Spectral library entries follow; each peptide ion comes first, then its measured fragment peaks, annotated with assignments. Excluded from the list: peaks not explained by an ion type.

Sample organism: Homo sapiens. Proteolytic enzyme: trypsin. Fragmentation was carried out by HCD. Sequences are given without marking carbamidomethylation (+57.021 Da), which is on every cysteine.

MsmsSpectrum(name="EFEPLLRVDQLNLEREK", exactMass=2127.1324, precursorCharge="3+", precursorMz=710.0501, peak_mz=np.array([102.0549, 120.0803, 129.1013, 130.0858, 147.1121, 183.1480, 200.1373, 211.1430, 227.1010, 228.1324, 249.1220, 259.1069, 277.1172, 388.1478, 406.1609, 432.2542, 451.2556, 485.2017, 561.2889, 574.9962, 618.0115, 674.3696, 691.8671, 694.4181, 700.3790, 704.0456, 756.9172, 771.3902, 788.4218, 813.4580, 852.9757, 853.4807, 861.9921, 901.4914, 917.9937, 926.5148, 1000.0385, 1029.5608, 1081.5623]), ab=np.array([18, 20, 12, 9, 16, 5, 6, 2, 2, 5, 35, 18, 16, 3, 2, 5, 3, 2, 6, 25, 2, 6, 2, 5, 6, 25, 8, 2, 15, 3, 2, 14, 100, 5, 7, 22, 2, 3, 2]), assignment=["a(1)", "immonium F", "y(1)-H2O", "y(1)-NH3", "y(1)", "int PL-CO", "int LN-CO", "int PL", "int EP", "int LN", "a(2)", "b(2)-H2O", "b(2)", "b(3)-H2O", "b(3)", "y(3)", "y(7)^2", "b(4)-H2O", "y(4)", "y(14)^3", "y(15)^3", "y(5)", "y(11)-NH3^2", "int PLLRVD", "y(11)^2", "prec-H2O^3", "y(12)^2", "y(6)-NH3", "y(6)", "y(13)^2", "y(14)-H2O^2", "y(14)-NH3^2", "y(14)^2", "y(7)", "b(15)-H2O^2", "y(15)^2", "y(16)^2", "y(8)", "b(9)-H2O"])
Probability correct: 99%

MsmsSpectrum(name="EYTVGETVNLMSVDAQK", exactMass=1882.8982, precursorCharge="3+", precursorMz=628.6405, peak_mz=np.array([101.0714, 102.0552, 104.0530, 129.1022, 130.0860, 136.0754, 147.1126, 159.0763, 159.1124, 173.1283, 183.1131, 187.0705, 187.1074, 200.1026, 200.1389, 201.1232, 214.1185, 215.1022, 219.0797, 228.1340, 257.1599, 258.1442, 265.1180, 270.1074, 275.1020, 275.1714, 286.1393, 288.1182, 293.1123, 302.1352, 315.1282, 315.1662, 346.2079, 373.1713, 376.1495, 387.1866, 394.1609, 414.1966, 433.1743, 444.2078, 461.2360, 475.2195, 493.2244, 532.2393, 560.3041, 630.3131, 647.3348, 661.2790, 679.2910, 762.3301, 778.3752, 861.3992, 891.4561, 988.4761, 993.4564, 1005.5026]), ab=np.array([4, 8, 23, 12, 5, 14, 14, 7, 10, 26, 6, 11, 6, 2, 20, 12, 6, 2, 3, 10, 9, 19, 31, 11, 12, 11, 5, 11, 11, 9, 5, 8, 24, 10, 31, 9, 9, 3, 3, 3, 31, 19, 3, 6, 18, 5, 100, 7, 5, 15, 78, 8, 20, 7, 5, 26]), assignment=["immonium Q", "a(1)", "immonium M", "y(1)-H2O", "y(1)-NH3", "immonium Y", "y(1)", "int GE-CO", "int SV-CO", "int TV-CO", "int TV-H2O", "int GE", "int SV", "int AQ", "int NL-CO", "int TV", "int VN", "int VD", "int MS", "int NL", "y(2)-H2O", "y(2)-NH3", "a(2)", "int GET-H2O", "b(2)-H2O", "y(2)", "int VGE", "int GET", "b(2)", "int SVD", "int DAQ", "y(6)-H2O^2", "y(3)", "int SVDA", "b(3)-H2O", "int TVGE", "b(3)", "int VDAQ", "int MSVD", "y(4)-NH3", "y(4)", "b(4)-H2O", "b(4)", "b(5)-H2O", "y(5)", "y(6)-NH3", "y(6)", "b(6)-H2O", "b(6)", "b(7)-H2O", "y(7)", "b(8)-H2O", "y(8)", "y(9)-NH3", "b(9)", "y(9)"])
Probability correct: 99%

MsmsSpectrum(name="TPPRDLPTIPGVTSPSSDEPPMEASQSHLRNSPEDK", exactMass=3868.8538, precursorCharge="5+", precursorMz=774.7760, peak_mz=np.array([102.0548, 129.1013, 147.1121, 155.0807, 157.0958, 171.1111, 185.0906, 199.1068, 201.1220, 215.1385, 216.0963, 229.1163, 245.0745, 254.1491, 262.1375, 355.1957, 387.1487, 389.2151, 430.7354, 431.2312, 439.7370, 442.2282, 487.2735, 496.2779, 516.1877, 609.2871, 613.2429, 622.8557, 641.6358, 680.3638, 699.3441, 734.8464, 799.3779, 813.3655, 842.3740, 845.3956, 860.4614, 861.4528, 864.9013, 878.4689, 904.4065, 913.4239, 960.4434, 961.9495, 963.5588, 974.4877, 974.9923, 991.5516, 1017.4570, 1026.4651, 1026.9706, 1127.4858, 1171.0018, 1211.0286, 1219.5397, 1263.0475, 1432.7487]), ab=np.array([7, 5, 8, 11, 3, 6, 5, 3, 6, 2, 2, 2, 4, 10, 6, 7, 8, 4, 9, 4, 6, 10, 10, 10, 9, 9, 2, 6, 100, 6, 5, 9, 9, 18, 7, 5, 10, 6, 8, 18, 2, 41, 24, 54, 7, 4, 7, 58, 4, 4, 7, 6, 4, 4, 11, 2, 2]), assignment=["immonium E", "y(1)-H2O", "y(1)", "int PG", "int GV", "a(2)", "int SP", "b(2)", "int VT", "int TI", "int SQ", "int DL", "int DE", "int PGV", "y(2)", "int PGVT", "int PSSD", "b(7)^2", "b(8)-H2O^2", "b(8)-NH3^2", "b(8)^2", "int PGVTS", "b(9)-H2O^2", "b(9)^2", "int PSSDE", "y(16)^3", "int PSSDEP", "b(12)^2", "y(17)^3", "b(6)", "y(12)^2", "y(13)^2", "y(14)^2", "y(22)^3", "y(23)^3", "y(7)", "b(8)-H2O", "b(8)-NH3", "y(15)^2", "b(8)", "y(16)-H2O^2", "y(16)^2", "y(27)^3", "y(17)^2", "a(9)", "b(19)^2", "b(19)^2 isotope", "b(9)", "y(18)-H2O^2", "y(18)^2", "y(18)^2 isotope", "y(20)^2", "y(21)^2", "y(22)-NH3^2", "y(22)^2", "y(23)^2", "b(14)"])
Probability correct: 99%